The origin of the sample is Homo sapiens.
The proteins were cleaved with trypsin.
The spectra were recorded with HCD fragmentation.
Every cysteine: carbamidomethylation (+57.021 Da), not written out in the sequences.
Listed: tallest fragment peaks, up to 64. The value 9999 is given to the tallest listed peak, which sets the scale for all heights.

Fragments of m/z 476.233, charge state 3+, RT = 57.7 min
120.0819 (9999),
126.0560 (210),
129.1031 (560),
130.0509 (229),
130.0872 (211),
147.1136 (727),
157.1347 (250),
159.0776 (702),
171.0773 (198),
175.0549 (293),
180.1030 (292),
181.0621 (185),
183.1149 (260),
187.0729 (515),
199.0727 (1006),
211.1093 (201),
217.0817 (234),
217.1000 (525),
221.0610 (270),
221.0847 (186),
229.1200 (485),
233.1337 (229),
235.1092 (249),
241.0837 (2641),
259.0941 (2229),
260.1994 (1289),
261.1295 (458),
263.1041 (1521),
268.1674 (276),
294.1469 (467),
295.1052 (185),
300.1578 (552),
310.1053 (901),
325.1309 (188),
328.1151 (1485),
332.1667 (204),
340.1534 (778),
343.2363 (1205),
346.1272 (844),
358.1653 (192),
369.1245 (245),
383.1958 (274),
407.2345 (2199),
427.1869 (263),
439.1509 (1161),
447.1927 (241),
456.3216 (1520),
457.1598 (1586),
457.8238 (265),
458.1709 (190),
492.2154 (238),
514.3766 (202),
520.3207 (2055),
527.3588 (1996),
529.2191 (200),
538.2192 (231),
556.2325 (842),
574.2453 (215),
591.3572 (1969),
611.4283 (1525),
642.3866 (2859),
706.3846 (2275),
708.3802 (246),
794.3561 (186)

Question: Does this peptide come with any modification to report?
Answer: Yes, the peptide bears oxidation on M10.

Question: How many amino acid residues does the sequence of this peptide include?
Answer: 12 residues long.

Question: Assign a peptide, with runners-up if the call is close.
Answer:
#1 ESEEVFDALM[Oxidation]LK: 99%

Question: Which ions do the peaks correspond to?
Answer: 120.08 (imm F), 642.39 (y6-CH4SO), 241.08 (int. EE-H2O), 706.38 (y6), 259.09 (int. EE), 407.23 (y3), 520.32 (y4), 527.36 (y5-CH4SO), 591.36 (y5), 457.16 (b4-H2O), 263.10 (int. FD), 456.32 (y4-CH4SO), 328.12 (b3-H2O), 260.20 (y2), 343.24 (y3-CH4SO), 199.07 (b2-H2O), 346.13 (b3), 556.23 (b5-H2O), 340.15 (int. EEV-H2O), 147.11 (y1), 159.08 (int. DA-CO), 129.10 (y1-H2O), 300.16 (int. DAL), 187.07 (int. DA), 229.12 (int. EV), 261.13 (int. LM[Oxidation]), 235.11 (int. FD-CO), 447.19 (int. DALM[Oxidation]), 217.08 (b2), 233.13 (int. LM[Oxidation]-CO), 574.25 (b5), 130.09 (y1-NH3), 332.17 (int. ALM[Oxidation]), 211.11 (int. EV-H2O), 358.17 (int. EEV)

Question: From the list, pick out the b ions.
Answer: b2, b3 and b5.

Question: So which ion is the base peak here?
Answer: That peak, m/z 120.0819, is imm F: the immonium ion of phenylalanine.